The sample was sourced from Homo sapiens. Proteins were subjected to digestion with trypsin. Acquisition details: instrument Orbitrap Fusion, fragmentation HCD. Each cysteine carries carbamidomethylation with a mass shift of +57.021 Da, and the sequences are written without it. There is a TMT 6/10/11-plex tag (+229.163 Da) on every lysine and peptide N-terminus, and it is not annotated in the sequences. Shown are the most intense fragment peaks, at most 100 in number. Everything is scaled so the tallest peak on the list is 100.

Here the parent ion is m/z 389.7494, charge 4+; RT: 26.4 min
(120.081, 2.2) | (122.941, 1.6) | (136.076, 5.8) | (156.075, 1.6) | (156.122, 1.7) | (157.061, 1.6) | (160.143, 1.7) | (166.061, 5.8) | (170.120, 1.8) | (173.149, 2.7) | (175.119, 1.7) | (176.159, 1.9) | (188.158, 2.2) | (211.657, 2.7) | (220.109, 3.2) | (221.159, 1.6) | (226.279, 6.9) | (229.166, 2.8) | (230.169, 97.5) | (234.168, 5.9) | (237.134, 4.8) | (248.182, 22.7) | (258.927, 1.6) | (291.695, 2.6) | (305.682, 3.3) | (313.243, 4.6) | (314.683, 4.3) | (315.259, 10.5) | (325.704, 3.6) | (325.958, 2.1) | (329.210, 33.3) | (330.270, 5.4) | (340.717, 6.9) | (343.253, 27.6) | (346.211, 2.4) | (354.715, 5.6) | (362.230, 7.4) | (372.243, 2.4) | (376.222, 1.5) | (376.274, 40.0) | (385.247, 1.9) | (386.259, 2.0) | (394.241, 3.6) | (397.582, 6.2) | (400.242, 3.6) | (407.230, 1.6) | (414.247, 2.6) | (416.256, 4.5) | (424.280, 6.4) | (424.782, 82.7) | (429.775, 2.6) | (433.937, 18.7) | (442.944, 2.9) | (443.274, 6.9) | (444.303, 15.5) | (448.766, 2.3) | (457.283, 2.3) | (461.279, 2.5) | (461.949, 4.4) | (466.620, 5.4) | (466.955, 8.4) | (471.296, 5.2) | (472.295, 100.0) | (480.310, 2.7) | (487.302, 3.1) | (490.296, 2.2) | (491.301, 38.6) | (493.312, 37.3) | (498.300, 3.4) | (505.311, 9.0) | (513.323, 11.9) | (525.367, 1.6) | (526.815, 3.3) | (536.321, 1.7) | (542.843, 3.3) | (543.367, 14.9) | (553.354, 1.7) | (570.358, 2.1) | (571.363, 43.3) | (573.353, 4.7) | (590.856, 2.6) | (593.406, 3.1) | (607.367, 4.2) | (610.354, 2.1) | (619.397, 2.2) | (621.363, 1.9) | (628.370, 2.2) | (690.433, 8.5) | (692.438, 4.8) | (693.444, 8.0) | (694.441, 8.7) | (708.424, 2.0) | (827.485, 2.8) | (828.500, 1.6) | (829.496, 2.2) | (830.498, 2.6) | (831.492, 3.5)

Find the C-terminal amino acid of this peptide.
Lysine, written K.

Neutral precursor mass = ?
1554.968 Da, found by subtracting 1.00728 from the m/z and multiplying the difference by 4.

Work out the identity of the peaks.
- 376.274: y1 +K
- 491.301: y2 +D
- 424.782: y3++ +K
- 493.312: y4++ +H
- 329.210: y4+++
- 542.843: y5++ +V
- 362.230: y5+++
- 607.367: y6++ +E
- 343.253: b1 +L
- 472.295: b2 +E
- 571.363: b3 +V
- 708.424: b4 +H
- 354.715: b4++
- 590.856: b6++ +KD
- 394.241: b6+++
- 553.354: b3-H2O
- 315.259: a1
- 444.303: a2
- 543.367: a3
- 385.247: prec-H2O++++
- 237.134: internal-VH
- 230.169: intact tag

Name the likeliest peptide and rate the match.
LEVHKDK
Confidence: 99%
Other possibilities: none in contention

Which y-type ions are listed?
y1, y2, y3, y4, y5 and y6.

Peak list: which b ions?
b1, b2, b3, b4 and b6.

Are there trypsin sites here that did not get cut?
1 missed, following K5.

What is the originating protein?
Ubiquitin carboxyl-terminal hydrolase 47 (USP47, Q96K76), residues 626 to 632.